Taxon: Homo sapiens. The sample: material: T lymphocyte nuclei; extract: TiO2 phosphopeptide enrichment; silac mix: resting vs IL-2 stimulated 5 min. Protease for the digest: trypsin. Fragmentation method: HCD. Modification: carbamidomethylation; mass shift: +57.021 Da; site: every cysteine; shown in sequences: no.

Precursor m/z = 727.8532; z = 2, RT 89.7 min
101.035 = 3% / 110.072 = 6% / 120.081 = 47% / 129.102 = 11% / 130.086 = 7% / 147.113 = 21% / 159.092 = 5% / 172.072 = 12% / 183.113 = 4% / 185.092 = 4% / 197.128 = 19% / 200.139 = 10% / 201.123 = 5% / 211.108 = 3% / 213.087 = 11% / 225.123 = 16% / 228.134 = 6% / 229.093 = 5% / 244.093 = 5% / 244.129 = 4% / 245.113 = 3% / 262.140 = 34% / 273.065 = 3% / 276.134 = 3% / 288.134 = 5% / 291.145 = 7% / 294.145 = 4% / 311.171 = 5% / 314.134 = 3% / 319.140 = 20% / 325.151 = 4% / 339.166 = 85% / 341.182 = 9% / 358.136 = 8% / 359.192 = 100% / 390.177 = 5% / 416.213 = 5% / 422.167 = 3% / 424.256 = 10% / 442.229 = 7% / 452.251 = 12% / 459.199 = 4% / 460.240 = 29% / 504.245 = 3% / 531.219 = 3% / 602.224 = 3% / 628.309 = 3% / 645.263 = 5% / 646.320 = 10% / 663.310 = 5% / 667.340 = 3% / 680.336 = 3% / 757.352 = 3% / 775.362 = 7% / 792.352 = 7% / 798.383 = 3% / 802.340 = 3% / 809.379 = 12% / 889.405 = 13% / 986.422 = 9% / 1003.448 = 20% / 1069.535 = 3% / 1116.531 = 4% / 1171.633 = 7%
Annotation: y1-H2O = 129.102; y1-NH3 = 130.086; y1 = 147.113; imm(W) = 159.092; int PD-CO = 185.092; a2 = 197.128; int LN-CO = 200.139; int PD = 213.087; b2 = 225.123; int LN = 228.134; int NN = 229.093; int NE = 244.093; y2-H2O = 244.129; y2-NH3 = 245.113; y2 = 262.140; int WT = 288.134; a3 = 311.171; int TPD = 314.134; b3 = 339.166; y3-H2O = 341.182; int NNE = 358.136; y3 = 359.192; a4 = 424.256; y4-H2O = 442.229; b4 = 452.251; y4 = 460.240; int NEWT = 531.219; y5-H2O = 628.309; y5 = 646.320; b6-NH3 = 663.310; b6 = 680.336; y6-H2O = 757.352; y6 = 775.362; b7-NH3 = 792.352; b7 = 809.379; y7 = 889.405; y8-NH3 = 986.422; y8 = 1003.448; y9 = 1116.531
Proposed sequence: [-17.0265]-QLNLNNEWTPDK [high]
Monoisotopic mass: 1453.6838 Da | Explained intensity: 76% | Protein: Volume-regulated anion channel subunit LRRC8C (LRRC8C, Q8TDW0) | Location: 402-413 | Organism: Homo sapiens | Observed mass: 1453.692 Da | Order not shown by the fragments: Q1-L2